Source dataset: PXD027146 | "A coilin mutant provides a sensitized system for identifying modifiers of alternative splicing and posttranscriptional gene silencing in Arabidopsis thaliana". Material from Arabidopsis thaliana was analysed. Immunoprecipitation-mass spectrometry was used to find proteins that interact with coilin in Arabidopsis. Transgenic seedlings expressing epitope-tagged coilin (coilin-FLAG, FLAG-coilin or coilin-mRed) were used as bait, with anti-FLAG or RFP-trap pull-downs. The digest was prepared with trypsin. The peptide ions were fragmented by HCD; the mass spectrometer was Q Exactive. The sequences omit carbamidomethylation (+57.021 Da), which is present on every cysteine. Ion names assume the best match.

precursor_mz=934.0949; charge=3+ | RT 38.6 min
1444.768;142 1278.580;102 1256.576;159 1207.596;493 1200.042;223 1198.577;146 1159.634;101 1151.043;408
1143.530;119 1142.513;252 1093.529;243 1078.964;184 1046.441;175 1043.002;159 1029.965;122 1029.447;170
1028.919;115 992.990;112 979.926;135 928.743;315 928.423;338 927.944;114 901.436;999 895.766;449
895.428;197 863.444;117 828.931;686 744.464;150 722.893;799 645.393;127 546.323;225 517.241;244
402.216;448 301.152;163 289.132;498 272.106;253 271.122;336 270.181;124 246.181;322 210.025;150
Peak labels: y2 +VK = 246.18, y5 +SNV = 546.32, y6 +V = 645.39, y7 +V = 744.46, y11 = 1159.63, y13 +ER = 1444.77, y13 2+ = 722.89, y15 2+ +PD = 828.93, y20 2+ = 1142.51, y21 2+ +D = 1200.04, y22 2+ +L = 1256.58, b2 +CK = 289.13, b3 +L = 402.22, b4 +D = 517.24, b17 2+ = 1028.92, y16-H3PO4 2+ = 863.44, y19-H3PO4 2+ = 1043.00, y20-H3PO4 2+ = 1093.53, y21-H3PO4 2+ = 1151.04, y22-H3PO4 2+ = 1207.60, b2-H2O = 271.12, b2-NH3 = 272.11, b9-H3PO4 = 1046.44, b17-H3PO4 2+ = 979.93, b18-H3PO4 2+ = 1029.45, p-H3PO4 3+ = 901.44, p-NH3 3+ = 928.42, internal AVV = 270.18, internal VSN = 301.15
Best match: CKLDTTEES[Phospho]PDERENTAVVSNVVK
Assignment confidence: 0.98
PTMs: phosphorylation on S9; Error: -0.2 ppm; Explained intensity: 81%; From protein: Coilin (COIL, Q8RWK8); Neutral mass: 2799.263 Da; Order not fixed by the main ion series: C1-K2, T5-S9, P10-D11, E12-R13, E14-A17, S20-V22, V23-K24